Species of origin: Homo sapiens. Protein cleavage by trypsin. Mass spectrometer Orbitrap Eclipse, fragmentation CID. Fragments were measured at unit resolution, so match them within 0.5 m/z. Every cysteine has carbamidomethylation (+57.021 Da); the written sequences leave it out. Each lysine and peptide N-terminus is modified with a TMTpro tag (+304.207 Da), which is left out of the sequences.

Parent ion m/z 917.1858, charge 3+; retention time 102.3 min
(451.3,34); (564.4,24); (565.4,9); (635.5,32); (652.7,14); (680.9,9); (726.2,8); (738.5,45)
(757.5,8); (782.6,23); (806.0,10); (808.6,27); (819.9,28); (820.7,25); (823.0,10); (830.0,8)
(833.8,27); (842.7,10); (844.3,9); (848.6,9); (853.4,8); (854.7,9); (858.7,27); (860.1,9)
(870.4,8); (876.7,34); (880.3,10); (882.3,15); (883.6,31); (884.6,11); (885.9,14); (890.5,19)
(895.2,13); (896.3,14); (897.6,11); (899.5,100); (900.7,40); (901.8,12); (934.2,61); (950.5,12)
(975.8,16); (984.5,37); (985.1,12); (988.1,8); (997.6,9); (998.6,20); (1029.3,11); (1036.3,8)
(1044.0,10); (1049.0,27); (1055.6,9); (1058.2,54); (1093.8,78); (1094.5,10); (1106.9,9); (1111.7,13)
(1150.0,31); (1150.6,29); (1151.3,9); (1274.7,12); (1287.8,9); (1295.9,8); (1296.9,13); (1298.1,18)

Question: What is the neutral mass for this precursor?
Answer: 2748.536 Da, where the mass equals 3 times (m/z − 1.00728).

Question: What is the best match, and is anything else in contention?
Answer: {"TRPLEFAAIGDYLDTFALK": "confident"}

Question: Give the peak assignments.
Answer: y1+ (451.3); y2+ (564.4); y2+ isotope (565.4); y3+ (635.5); b9++ (652.7); b10++ (680.9); b11++ (738.5); y4+ (782.6); b13++ (876.7); y5+ (883.6); y5+ isotope (884.6); b14++ (934.2); b15++ (984.5); y6+ (998.6); b16++ (1058.2); b17++ (1093.8); y7+ (1111.7); b18++ (1150.0); y8+ (1274.7)

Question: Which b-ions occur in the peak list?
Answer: b9, b10, b11, b13, b14, b15, b16, b17 and b18.

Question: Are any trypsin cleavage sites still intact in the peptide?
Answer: Zero.

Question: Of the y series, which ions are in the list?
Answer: y1, y2, y3, y4, y5, y6, y7 and y8.

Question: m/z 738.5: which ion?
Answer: Peak m/z 738.5 -> b11++: the first 11 residues (TRPLEFAAIGD), charge 2+.